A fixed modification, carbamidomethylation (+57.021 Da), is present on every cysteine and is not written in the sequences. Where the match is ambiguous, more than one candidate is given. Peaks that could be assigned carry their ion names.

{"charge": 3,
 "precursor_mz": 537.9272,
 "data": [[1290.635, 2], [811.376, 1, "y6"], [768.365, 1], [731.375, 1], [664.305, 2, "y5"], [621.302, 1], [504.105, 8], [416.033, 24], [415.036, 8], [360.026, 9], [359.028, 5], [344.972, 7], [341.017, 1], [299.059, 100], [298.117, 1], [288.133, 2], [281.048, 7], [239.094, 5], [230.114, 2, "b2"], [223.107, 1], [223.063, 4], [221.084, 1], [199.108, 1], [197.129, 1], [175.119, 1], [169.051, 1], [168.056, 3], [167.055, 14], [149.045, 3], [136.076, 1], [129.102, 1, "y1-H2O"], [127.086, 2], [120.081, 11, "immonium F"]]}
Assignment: TQLTEEVFDCAK[+43.0058]K
Conf.: very low, 25%
Lower-ranked matches: TQLTEEVFDCAKK[+43.0058] (very low, 10%); something else (medium, 65%)
Neutral mass: 1610.760 Da

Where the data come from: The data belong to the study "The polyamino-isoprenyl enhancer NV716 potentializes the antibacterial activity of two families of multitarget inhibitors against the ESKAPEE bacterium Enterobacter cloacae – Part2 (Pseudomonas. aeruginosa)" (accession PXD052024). The analysed material came from Pseudomonas aeruginosa BWHPSA046. The sample: strain: PAO1; material: total cell lysate; extract: streptavidin enrichment of desthiobiotin-clicked proteins. Proteins were proteolysed with trypsin. Run on Q Exactive Plus. The software merged each recognised isotope cluster into one peak at charge 1.